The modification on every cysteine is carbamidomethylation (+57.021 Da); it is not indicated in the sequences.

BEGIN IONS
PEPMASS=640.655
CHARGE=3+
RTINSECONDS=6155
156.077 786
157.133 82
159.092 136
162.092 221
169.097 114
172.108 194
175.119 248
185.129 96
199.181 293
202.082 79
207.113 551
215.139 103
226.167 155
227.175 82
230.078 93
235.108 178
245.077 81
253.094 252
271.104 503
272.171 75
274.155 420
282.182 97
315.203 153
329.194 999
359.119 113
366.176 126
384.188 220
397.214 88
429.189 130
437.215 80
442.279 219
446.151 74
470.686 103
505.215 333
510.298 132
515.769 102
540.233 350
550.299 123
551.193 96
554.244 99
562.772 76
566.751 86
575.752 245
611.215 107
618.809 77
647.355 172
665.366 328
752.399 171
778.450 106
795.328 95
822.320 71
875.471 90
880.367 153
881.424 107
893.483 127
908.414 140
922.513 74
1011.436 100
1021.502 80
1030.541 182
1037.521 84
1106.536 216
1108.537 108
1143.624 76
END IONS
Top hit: FSNDEIALHDLPAIIDH, confident
PTMs: none; Elemental formula: C86H130N22O28; Monoisotopic mass: 1918.9425 Da; Backbone bonds with an ion: 9 of 16; Precursor neutral mass: 1918.943 Da; Residues whose order the peaks leave open: F1-S2, N3-A7, P12-I14
Assignments:
156.077 y1
207.113 a2
235.108 b2
253.094 y2-H2O
271.104 y2
282.182 int(LPA)
359.119 int(NDE)
366.176 y3-H2O
384.188 y3
437.215 int(ALHD)
446.151 int(SNDE)
510.298 int(PAIID)
515.769 y9(2+)
550.299 y5-H2O
647.355 y6-H2O
665.366 y6
778.450 y7
875.471 y8-H2O
893.483 y8
1030.541 y9
1143.624 y10

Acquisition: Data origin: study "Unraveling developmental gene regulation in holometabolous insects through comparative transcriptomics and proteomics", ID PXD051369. The specimen is from Bombyx mori. The sample: material: whole animal; time: egg, freshly laid (white); stage: egg. The digesting enzyme was trypsin. Instrument: Orbitrap Exploris 480 (fragmentation by HCD).